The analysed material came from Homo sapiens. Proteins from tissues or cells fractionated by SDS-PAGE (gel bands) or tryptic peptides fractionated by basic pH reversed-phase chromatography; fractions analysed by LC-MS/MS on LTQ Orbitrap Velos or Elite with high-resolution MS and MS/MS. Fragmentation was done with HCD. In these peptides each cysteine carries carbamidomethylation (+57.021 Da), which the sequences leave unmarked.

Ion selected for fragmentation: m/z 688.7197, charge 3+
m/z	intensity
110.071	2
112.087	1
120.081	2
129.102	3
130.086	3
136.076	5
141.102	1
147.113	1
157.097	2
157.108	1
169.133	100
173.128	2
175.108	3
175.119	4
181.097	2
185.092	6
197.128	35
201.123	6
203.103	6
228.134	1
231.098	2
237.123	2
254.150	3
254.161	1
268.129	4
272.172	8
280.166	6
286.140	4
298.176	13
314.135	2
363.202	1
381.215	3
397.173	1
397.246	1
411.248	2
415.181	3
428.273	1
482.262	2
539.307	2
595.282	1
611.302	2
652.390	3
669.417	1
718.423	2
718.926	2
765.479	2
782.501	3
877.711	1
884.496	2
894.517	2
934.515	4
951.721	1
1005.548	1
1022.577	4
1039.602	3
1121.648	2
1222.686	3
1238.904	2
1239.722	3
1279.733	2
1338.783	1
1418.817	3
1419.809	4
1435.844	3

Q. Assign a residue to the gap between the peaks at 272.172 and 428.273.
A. The residue mass of arginine (R) is 156.101, which matches the gap of 156.101.

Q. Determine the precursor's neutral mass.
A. 2063.137 Da. Working: subtract the proton mass 1.00728 from the m/z, then multiply by 3.

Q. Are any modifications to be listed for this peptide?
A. None.

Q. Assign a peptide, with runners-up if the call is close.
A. PVTTTEPVTVQEILQRPR
Certainty: 99%
Other candidates: n/a

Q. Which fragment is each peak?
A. [(169.133, "a2"), (197.128, "b2"), (298.176, "b3"), (272.172, "y2"), (280.166, "b3-18"), (185.092, "internal-TT-18"), (203.103, "internal-TT"), (201.123, "internal-VT"), (934.515, "y16(2+)"), (175.119, "y1"), (1022.577, "y8-17"), (1419.809, "y12-17 iso1"), (1222.686, "y10-17"), (1418.817, "y12-17"), (175.108, "internal-TT-28"), (1239.722, "y10"), (652.390, "y5-17"), (1039.602, "y8"), (381.215, "b4-18"), (782.501, "y6"), (1435.844, "y12"), (718.926, "y12(2+) iso1"), (231.098, "internal-TE"), (411.248, "y3-17"), (1121.648, "y9-17"), (482.262, "b5-18"), (718.423, "y12(2+)"), (894.517, "y7-17"), (173.128, "internal-VT-28"), (611.302, "b6-18"), (539.307, "y4-17"), (765.479, "y6-17"), (157.108, "y1-18"), (428.273, "y3"), (397.246, "internal-PVTV"), (228.134, "internal-VQ"), (1338.783, "y11"), (669.417, "y5"), (112.087, "imm R-17"), (254.161, "y2-18")]